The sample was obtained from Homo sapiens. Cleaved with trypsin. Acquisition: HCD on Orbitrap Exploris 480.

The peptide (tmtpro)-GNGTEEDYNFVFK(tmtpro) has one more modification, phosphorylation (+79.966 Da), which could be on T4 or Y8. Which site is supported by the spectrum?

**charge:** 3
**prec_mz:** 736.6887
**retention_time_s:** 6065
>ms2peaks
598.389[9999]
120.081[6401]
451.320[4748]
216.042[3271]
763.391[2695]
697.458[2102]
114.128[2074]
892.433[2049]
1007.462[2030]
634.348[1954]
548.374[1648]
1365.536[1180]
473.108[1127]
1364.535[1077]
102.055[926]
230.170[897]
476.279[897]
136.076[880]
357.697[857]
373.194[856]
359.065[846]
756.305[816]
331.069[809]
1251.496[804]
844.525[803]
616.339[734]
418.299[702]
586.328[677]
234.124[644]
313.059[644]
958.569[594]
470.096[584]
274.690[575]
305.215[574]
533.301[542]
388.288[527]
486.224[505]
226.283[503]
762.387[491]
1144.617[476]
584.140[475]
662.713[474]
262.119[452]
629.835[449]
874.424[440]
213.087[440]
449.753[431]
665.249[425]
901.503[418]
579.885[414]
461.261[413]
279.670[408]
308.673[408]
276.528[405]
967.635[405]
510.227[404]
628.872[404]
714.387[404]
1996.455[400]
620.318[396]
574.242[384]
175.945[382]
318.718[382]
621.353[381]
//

The modification is on Y8: (tmtpro)-GNGTEEDY(ph)NFVFK(tmtpro). Ion evidence (b5 at 763.391, b6 at 892.433 and b7 at 1007.462) fits Y8, not T4.

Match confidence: confident, 99%
Interpreted peaks:
102.06 imm. E
120.08 imm. F
136.08 imm. Y
216.04 imm. Y(ph)
234.12 internal NF-28
262.12 internal NF
305.22 cleaved tag
331.07 internal DY(ph)-28
359.07 internal DY(ph)
451.32 y1
473.11 internal DY(ph)N
476.28 b2
533.30 b3
598.39 y2
616.34 b4-18
634.35 b4
697.46 y3
763.39 b5
844.53 y4
874.42 b6-18
892.43 b6
958.57 y5
1007.46 b7
1364.54 b9
1365.54 b9 isotope